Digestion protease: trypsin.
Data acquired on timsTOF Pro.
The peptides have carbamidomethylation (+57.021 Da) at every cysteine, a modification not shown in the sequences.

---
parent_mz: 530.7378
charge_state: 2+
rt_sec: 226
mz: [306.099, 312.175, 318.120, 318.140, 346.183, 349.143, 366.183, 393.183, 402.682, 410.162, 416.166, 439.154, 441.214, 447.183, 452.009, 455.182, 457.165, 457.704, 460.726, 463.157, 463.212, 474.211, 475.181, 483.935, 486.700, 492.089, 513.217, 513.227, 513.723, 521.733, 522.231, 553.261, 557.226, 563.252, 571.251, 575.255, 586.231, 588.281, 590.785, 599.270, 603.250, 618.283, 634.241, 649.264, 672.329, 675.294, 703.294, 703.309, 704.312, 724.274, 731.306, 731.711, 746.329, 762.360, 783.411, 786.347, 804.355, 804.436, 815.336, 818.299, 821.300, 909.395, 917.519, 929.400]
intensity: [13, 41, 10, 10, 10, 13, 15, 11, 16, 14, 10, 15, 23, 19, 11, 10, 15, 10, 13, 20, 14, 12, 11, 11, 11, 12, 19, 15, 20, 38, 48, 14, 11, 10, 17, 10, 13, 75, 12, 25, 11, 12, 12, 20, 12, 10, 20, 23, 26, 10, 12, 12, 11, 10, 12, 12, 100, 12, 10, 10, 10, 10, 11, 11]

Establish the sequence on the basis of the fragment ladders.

For precursor m/z 530.7378 and charge 2+: neutral mass 1059.461 Da.

y series (read from the C-terminus; start 19.018, water plus a proton):
y2 312.175: +293.157 = maybe H + R; order not shown
y3 441.214: +129.039 = E
y4 588.281: +147.067 = F
y5 703.309: +115.028 = D
y6 804.355: +101.046 = T
End of the y ladder to MH+: 256.11 = possibly Q + Q

These steps get as far as <gap 256.11>TDFE<gap 293.157>, leaving the gaps open.

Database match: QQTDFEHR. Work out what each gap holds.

QQ accounts for the 256.11 gap (calc. 256.117).
HR accounts for the 293.157 gap (calc. 293.160).
The peptide's calculated mass is 1059.473 Da.

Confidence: confident
What each peak is: y6 at 804.355 | y4 at 588.281 | precursor-18^2 13C at 522.231 | y2 at 312.175 | precursor-18^2 at 521.733 | y5 at 703.309 | y3 at 441.214 | y4-17 at 571.251 | y6^2 at 402.682 | y6-18 at 786.347 | b4-18 at 455.182 | y7-18^2 at 457.704